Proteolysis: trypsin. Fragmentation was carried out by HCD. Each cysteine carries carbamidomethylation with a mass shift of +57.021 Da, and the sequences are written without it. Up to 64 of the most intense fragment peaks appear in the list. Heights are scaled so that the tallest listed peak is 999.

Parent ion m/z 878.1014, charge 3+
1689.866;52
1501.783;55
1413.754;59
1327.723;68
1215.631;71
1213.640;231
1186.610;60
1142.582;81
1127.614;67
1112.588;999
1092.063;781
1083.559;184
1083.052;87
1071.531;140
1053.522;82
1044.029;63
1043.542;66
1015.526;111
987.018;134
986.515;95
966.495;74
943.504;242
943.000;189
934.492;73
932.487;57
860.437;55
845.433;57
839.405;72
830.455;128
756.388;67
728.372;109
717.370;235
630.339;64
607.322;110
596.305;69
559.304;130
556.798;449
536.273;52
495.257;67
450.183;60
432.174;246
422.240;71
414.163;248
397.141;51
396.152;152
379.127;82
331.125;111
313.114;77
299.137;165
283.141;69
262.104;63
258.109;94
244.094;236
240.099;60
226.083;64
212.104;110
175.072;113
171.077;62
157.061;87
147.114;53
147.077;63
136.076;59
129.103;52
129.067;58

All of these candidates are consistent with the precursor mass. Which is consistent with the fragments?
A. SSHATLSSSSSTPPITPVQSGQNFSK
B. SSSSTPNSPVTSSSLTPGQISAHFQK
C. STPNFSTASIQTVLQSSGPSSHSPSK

Candidate B, SSSSTPNSPVTSSSLTPGQISAHFQK.

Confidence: 0.99
Peak annotations: 129.10 = y1-H2O, 147.08 = a2, 147.11 = y1, 157.06 = b2-H2O, 175.07 = b2, 212.10 = internal PN, 244.09 = b3-H2O, 262.10 = b3, 283.14 = internal PGQ, 299.14 = internal PNS, 331.13 = b4-H2O, 422.24 = y3, 432.17 = b5-H2O, 450.18 = b5, 495.26 = internal PNSPV, 556.80 = y10++, 559.30 = y4, 596.31 = internal PNSPVT, 607.32 = y11++, 630.34 = y5, 717.37 = y6, 830.46 = y7, 934.49 = y18-NH3++, 943.00 = y18++, 943.50 = y18++ 13C, 986.52 = y19++, 987.02 = y19++ 13C, 1015.53 = y9, 1043.54 = y20++, 1083.05 = y21-H2O++, 1083.56 = y21-NH3++, 1092.06 = y21++, 1112.59 = y10, 1142.58 = y22++, 1213.64 = y11, 1413.75 = y13